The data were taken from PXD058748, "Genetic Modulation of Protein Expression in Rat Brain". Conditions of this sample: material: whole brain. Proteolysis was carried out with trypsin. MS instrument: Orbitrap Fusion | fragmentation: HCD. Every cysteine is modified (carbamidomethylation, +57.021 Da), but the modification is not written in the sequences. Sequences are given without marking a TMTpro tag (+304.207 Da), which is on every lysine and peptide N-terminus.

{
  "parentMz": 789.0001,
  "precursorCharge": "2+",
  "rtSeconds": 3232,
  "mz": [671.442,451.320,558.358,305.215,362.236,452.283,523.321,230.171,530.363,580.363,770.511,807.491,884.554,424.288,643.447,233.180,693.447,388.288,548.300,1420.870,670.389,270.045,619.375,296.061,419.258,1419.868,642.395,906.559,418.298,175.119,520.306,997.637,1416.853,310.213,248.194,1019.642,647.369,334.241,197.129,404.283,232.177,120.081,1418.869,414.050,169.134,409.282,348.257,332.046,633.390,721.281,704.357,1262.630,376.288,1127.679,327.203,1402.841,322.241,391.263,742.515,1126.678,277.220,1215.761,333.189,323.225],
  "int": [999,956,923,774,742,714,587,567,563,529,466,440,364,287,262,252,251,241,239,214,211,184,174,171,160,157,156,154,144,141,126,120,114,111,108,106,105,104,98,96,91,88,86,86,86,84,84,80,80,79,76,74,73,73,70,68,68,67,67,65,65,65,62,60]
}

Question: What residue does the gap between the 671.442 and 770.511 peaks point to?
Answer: Gap 99.069: valine (V), residue mass 99.068.

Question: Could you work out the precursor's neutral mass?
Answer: Take the m/z, subtract 1.00728, multiply what remains by 2, and you get 1575.986 Da.

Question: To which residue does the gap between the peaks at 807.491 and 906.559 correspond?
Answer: A residue mass of 99.068, that of valine (V), matches the observed gap of 99.068.

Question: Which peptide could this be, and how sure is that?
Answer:
- GPVLVNIEK, 99%

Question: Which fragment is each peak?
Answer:
451.320 y1
580.363 y2
693.447 y3
807.491 y4
906.559 y5
1019.642 y6
1215.761 y8
362.236 b1
558.358 b3
671.442 b4
770.511 b5
884.554 b6
997.637 b7
1126.678 b8
334.241 a1
530.363 a3
643.447 a4
742.515 a5
169.134 int(PV-CO)
197.129 int(PV)
310.213 int(PVL)
327.203 int(LVN)
409.282 int(PVLV)
523.321 int(PVLVN)
305.215 whole tag
1127.679 b8 isotope

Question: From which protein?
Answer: von Willebrand factor A domain-containing protein 8 (Vwa8, A0A0G2K3W1), residues 1075 to 1083; number of other genes with the same peptide: 1.